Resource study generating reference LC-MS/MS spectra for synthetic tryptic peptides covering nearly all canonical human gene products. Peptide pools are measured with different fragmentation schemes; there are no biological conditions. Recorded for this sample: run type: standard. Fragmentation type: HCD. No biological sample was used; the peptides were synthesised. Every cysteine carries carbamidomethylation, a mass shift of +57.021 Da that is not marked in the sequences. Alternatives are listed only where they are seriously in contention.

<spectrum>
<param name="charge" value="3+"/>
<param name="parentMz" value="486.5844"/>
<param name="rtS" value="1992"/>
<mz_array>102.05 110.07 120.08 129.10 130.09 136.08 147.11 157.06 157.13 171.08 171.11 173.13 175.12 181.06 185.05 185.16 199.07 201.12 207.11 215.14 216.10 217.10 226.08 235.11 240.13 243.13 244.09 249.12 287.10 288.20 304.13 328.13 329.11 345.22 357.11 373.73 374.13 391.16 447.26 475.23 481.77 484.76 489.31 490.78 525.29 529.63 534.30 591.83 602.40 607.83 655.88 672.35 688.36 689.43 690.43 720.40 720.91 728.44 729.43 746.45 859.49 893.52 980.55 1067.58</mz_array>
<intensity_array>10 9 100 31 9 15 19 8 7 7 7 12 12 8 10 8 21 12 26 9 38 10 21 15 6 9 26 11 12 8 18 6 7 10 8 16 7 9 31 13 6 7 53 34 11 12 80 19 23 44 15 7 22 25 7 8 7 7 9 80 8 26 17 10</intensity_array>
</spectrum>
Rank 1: NEFSSFGSISRVK [very high]
Calculated monoisotopic mass: 1456.7310 Da
Share of listed intensity explained: 72%
Bonds covered: 10 of 12
Order not fixed by the main ion series: S10-V12
Fragment assignments:
- immonium F, 120.08
- y7, 746.45
- y10++, 534.30
- y4, 489.31
- y11++, 607.83
- a2, 216.10
- y9++, 490.78
- y8++, 447.26
- y1-H2O, 129.10
- b2, 244.09
- internal FS-CO, 207.11
- y8, 893.52
- y6, 689.43
- y5, 602.40
- b2-H2O, 226.08
- y1, 147.11
- y9, 980.55
- y7++, 373.73
- internal FS, 235.11
- internal SI, 201.12
- internal SI-CO, 173.13
- y10-H2O++, 525.29
- immonium E, 102.05
- y6++, 345.22
- y10, 1067.58
- internal FS-H2O, 217.10
- y7-NH3, 729.43
- b3, 391.16
- y1-NH3, 130.09
- y12++, 672.35
- y7-H2O, 728.44
- b3-NH3, 374.13
- y9-H2O++, 481.77